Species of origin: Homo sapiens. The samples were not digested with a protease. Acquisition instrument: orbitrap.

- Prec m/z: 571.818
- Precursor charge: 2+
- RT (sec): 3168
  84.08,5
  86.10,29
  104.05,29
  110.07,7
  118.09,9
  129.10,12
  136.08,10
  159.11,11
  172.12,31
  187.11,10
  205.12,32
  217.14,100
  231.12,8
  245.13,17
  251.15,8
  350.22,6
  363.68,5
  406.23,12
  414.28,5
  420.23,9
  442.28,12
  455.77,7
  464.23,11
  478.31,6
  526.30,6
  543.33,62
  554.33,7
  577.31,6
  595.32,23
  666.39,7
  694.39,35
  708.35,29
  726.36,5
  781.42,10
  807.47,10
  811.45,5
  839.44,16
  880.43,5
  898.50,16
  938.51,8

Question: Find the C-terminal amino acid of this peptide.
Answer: Valine, symbol V.

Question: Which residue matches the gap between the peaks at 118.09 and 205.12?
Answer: The step is 87.03; serine (S) has residue mass 87.03 and matches it.

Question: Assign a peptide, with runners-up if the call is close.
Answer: MLSEKHLVSV
Assignment confidence: 99%
Other possibilities: -

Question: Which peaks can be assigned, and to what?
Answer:
- 118.09: y1+
- 205.12: y2+
- 554.33: y5+
- 898.50: y8+
- 245.13: b2+
- 726.36: b6+
- 363.68: b6++
- 839.44: b7+
- 420.23: b7++
- 938.51: b8+
- 187.11: y2-H2O+
- 708.35: b6-H2O+
- 217.14: a2+
- 811.45: a7+
- 251.15: internal-HL
- 350.22: internal-HLV
- 478.31: internal-KHLV
- 84.08: imm. K-NH3
- 86.10: imm. L/I
- 104.05: imm. M
- 110.07: imm. H